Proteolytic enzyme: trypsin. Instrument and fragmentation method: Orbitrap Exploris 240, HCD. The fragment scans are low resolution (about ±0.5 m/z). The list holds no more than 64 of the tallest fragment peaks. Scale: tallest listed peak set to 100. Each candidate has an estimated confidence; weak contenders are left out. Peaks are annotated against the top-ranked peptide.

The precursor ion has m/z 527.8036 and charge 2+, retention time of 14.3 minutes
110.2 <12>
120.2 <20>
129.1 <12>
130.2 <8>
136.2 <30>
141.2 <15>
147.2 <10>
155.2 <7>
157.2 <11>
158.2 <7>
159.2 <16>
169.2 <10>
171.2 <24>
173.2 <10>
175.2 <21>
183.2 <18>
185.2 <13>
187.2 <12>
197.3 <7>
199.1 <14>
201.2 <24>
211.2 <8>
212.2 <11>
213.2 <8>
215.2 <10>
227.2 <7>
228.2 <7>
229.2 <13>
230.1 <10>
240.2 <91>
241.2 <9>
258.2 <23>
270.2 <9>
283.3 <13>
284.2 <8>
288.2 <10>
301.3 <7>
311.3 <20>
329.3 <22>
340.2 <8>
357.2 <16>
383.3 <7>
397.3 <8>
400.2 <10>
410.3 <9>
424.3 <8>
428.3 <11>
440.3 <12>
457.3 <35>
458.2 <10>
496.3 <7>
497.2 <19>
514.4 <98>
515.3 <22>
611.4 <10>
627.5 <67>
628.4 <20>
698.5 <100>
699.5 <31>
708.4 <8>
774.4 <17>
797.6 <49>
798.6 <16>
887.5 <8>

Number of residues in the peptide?
Its length is 11 residues.

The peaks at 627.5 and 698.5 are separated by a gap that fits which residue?
gap=71.0; residue=alanine (A); residue mass=71.0

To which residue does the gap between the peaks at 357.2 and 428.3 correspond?
Delta = 71.1; match: alanine (A) (residue mass 71.0).

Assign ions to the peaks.
175.2 (y(1) +R), 457.3 (y(4) +PGQ), 514.4 (y(5) +G), 627.5 (y(6) +I), 698.5 (y(7) +A), 797.6 (y(8) +V), 159.2 (b(2) +GT), 258.2 (b(3) +V), 357.2 (b(4) +V), 428.3 (b(5) +A), 157.2 (y(1)-H2O), 440.3 (y(4)-NH3), 496.3 (y(5)-H2O), 141.2 (b(2)-H2O), 240.2 (b(3)-H2O), 410.3 (b(5)-H2O), 329.3 (a(4)), 458.2 (y(4) isotope), 515.3 (y(5) isotope), 628.4 (y(6) isotope), 699.5 (y(7) isotope), 798.6 (y(8) isotope)

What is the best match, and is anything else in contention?
GTVVAIGPGQR
Posterior probability: 99%

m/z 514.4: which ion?
m/z 514.4 represents y(5), namely the last 5 residues (GPGQR), charge 1+.

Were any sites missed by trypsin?
None present.